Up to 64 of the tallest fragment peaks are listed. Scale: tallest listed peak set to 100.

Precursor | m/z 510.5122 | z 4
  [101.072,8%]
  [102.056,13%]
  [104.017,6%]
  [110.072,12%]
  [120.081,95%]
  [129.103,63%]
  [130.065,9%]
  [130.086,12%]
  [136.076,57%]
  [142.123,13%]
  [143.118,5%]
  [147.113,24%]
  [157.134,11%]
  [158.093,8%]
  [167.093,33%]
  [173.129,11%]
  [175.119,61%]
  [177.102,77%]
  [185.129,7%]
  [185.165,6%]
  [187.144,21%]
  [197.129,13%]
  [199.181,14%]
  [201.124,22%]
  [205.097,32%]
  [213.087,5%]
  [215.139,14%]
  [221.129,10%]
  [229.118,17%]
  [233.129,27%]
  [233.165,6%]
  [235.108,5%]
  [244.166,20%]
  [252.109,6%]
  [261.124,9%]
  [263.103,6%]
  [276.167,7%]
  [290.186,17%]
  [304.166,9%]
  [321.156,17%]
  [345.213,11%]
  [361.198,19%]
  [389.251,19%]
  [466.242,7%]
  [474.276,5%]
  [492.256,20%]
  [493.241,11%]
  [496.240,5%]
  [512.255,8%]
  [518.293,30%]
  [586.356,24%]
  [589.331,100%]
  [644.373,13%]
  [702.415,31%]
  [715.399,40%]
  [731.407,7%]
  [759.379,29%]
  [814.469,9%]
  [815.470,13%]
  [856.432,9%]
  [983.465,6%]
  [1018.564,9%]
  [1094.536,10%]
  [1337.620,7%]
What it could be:
* H(+57.02)GDNLRDTKNEIAELTR | 40%
* (+57.02)-HGDNLRDTKNEIAELTR | 20%
Observed mass: 2038.020 Da
Assigned peaks for the first candidate:
| m/z | ion |
|---|---|
| 175.119 | y1 +R |
| 276.167 | y2 +T |
| 389.251 | y3 +L |
| 518.293 | y4 +E |
| 589.331 | y5 +A |
| 702.415 | y6 +I |
| 252.109 | b2 +H(+57.02)G |
| 1094.536 | b9 |
| 1337.620 | b11 +NE |
| 158.093 | y1-NH3 |
| 167.093 | a1 |
| 102.056 | Imm-E |
| 110.072 | Imm-H |

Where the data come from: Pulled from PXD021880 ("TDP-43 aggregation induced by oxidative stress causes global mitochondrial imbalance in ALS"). The sample under study is from Mus musculus. The proteins had been digested by trypsin. Analysis was carried out on Q Exactive HF. Charge deconvolution was applied to those fragments whose charge was readable.